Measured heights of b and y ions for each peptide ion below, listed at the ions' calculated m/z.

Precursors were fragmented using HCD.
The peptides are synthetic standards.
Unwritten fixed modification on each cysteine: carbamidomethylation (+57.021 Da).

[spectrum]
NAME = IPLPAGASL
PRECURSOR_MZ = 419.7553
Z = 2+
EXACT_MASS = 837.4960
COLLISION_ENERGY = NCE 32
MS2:
132.102[8] (y1),
211.144[100] (b2),
219.134[12] (y2),
324.228[8] (b3),
515.282[13] (y6),
628.366[3] (y7),
707.409[27] (b8),
725.419[3] (y8)

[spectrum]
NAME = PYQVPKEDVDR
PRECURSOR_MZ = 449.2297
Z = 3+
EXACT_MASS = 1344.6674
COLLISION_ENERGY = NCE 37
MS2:
175.119[94] (y1),
261.123[60] (b2),
381.193[6] (y6^2+),
389.182[26] (b3),
389.214[30] (y3),
429.719[24] (y7^2+),
479.254[5] (y8^2+),
504.241[40] (y4),
633.284[62] (y5),
761.379[31] (y6),
858.432[100] (y7),
957.500[19] (y8)

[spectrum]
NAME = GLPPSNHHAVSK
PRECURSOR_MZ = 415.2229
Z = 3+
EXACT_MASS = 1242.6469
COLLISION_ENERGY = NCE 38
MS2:
147.113[46] (y1),
171.113[39] (b2),
234.145[100] (y2),
271.158[20] (y5^2+),
333.213[22] (y3),
339.688[3] (y6^2+),
404.250[30] (y4),
420.709[4] (b8^2+),
440.225[20] (y8^2+),
488.752[44] (y9^2+),
541.309[32] (y5),
678.368[9] (y6),
840.411[4] (b8),
879.443[21] (y8),
976.496[10] (y9)

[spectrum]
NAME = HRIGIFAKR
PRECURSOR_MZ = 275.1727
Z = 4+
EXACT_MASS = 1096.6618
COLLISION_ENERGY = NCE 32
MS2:
147.587[12] (b2^2+),
175.119[100] (y1),
187.629[3] (y3^2+),
204.129[4] (b3^2+),
232.640[45] (b4^2+),
289.182[12] (b5^2+),
294.167[35] (b2),
303.214[48] (y2),
374.251[48] (y3),
407.251[4] (b3),
464.273[91] (b4),
521.319[13] (y4),
577.357[19] (b5)

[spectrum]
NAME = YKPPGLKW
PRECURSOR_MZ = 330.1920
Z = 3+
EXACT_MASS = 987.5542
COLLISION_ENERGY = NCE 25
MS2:
195.113[2] (b3^2+),
205.097[16] (y1),
223.642[2] (y3^2+),
272.150[1] (b5^2+),
292.166[19] (b2),
300.679[12] (y5^2+),
333.192[37] (y2),
349.205[56] (y6^2+),
389.218[10] (b3),
392.739[1] (b7^2+),
413.253[100] (y7^2+),
446.276[12] (y3),
486.271[1] (b4),
503.298[42] (y4),
543.293[3] (b5),
600.350[51] (y5),
656.377[1] (b6),
697.403[35] (y6)

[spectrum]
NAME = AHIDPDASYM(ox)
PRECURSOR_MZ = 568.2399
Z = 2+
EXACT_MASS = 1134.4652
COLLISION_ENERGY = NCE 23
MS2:
166.053[100] (y1),
209.103[4] (b2),
322.187[3] (b3),
325.151[1] (b6^2+),
329.117[28] (y2),
360.669[1] (b7^2+),
404.185[1] (b8^2+),
416.149[8] (y3),
437.214[8] (b4),
485.717[1] (b9^2+),
487.186[1] (y4),
534.267[1] (b5),
602.213[1] (y5),
649.294[2] (b6),
699.265[2] (y6),
720.331[9] (b7),
807.363[14] (b8),
814.292[1] (y7),
927.376[1] (y8),
970.427[16] (b9)